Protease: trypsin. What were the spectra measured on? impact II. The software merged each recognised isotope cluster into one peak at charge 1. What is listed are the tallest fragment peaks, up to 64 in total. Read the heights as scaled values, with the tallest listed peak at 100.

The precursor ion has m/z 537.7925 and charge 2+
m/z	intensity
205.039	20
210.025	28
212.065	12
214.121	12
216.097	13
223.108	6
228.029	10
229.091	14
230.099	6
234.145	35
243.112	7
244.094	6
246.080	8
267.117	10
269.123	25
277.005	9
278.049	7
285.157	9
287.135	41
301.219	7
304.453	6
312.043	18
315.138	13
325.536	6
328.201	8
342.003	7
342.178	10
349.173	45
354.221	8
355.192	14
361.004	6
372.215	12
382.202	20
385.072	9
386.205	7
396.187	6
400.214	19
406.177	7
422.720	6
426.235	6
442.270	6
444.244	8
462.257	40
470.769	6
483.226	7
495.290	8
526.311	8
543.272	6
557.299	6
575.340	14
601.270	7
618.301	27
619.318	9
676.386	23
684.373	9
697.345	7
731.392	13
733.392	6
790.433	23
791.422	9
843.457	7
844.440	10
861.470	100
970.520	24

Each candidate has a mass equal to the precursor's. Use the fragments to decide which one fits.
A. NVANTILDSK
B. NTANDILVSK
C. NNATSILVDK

Option A, NVANTILDSK. b and y ion matches: 9 for A, 3 for B and 1 for C.

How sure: 0.99
Annotation:
214.121	b2
234.145	y2
269.123	internal ANT-H2O
285.157	b3
287.135	internal ANT
349.173	y3
386.205	internal VANT
422.720	y8-NH3 2+
442.270	internal NTIL
444.244	y4-H2O
462.257	y4
483.226	b5-NH3
575.340	y5
676.386	y6
790.433	y7
843.457	y8-H2O
844.440	y8-NH3
861.470	y8